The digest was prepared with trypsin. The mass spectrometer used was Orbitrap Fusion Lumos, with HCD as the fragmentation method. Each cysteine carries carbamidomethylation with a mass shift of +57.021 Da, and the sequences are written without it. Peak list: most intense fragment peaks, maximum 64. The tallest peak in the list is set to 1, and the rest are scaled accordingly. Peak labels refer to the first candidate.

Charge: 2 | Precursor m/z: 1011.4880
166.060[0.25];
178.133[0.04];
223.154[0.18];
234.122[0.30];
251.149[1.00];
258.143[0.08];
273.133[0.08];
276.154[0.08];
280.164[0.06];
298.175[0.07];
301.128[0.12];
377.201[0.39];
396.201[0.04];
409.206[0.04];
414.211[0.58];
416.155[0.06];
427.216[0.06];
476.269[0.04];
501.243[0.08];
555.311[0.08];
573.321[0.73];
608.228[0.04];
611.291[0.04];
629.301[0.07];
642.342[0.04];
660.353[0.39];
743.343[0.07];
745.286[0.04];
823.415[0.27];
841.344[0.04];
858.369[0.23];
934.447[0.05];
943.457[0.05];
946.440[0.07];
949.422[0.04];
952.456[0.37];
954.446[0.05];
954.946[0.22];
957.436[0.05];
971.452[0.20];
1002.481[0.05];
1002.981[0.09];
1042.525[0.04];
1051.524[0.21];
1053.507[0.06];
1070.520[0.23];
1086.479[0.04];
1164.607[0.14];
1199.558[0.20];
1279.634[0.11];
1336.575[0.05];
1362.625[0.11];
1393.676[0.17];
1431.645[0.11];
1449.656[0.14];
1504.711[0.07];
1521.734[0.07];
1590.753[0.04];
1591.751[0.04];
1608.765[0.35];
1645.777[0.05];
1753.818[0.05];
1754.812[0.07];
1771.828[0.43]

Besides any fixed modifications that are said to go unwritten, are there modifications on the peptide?
No modifications to list.

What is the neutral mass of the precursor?
2020.961 Da. Working: subtract the proton mass 1.00728 from the m/z, then multiply by 2.

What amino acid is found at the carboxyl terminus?
Lysine (K).

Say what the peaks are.
m/z 276.154: y2
m/z 377.201: y3
m/z 476.269: y4
m/z 573.321: y5
m/z 660.353: y6
m/z 823.415: y7
m/z 952.456: y8
m/z 1051.524: y9
m/z 1164.607: y10
m/z 1279.634: y11
m/z 1393.676: y12
m/z 1521.734: y13
m/z 1608.765: y14
m/z 1771.828: y15
m/z 954.946: y16++
m/z 251.149: b2
m/z 414.211: b3
m/z 501.243: b4
m/z 629.301: b5
m/z 743.343: b6
m/z 858.369: b7
m/z 971.452: b8
m/z 1070.520: b9
m/z 1199.558: b10
m/z 1362.625: b11
m/z 1449.656: b12
m/z 1645.777: b14
m/z 258.143: y2-H2O
m/z 555.311: y5-H2O
m/z 642.342: y6-H2O
m/z 934.447: y8-H2O
m/z 1504.711: y13-NH3
m/z 1590.753: y14-H2O
m/z 1591.751: y14-NH3
m/z 1753.818: y15-H2O
m/z 1754.812: y15-NH3
m/z 946.440: y16-NH3++
m/z 396.201: b3-H2O
m/z 611.291: b5-H2O
m/z 841.344: b7-NH3
m/z 1431.645: b12-H2O
m/z 223.154: a2
m/z 943.457: a8
m/z 1042.525: a9
m/z 1002.481: precursor-H2O++
m/z 1002.981: precursor-NH3++
m/z 273.133: internal-HY-CO
m/z 280.164: internal-PVT-H2O
m/z 298.175: internal-PVT
m/z 301.128: internal-HY
m/z 427.216: internal-PVTE

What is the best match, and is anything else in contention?
1. IHYSQNDLVEYSPVTEK | 99%

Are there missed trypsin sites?
Count: 0.

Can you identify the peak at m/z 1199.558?
What appears at m/z 1199.558 is b10, namely the first 10 residues (IHYSQNDLVE), charge 1+.

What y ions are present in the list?
y2, y3, y4, y5, y6, y7, y8, y9, y10, y11, y12, y13, y14, y15 and y16.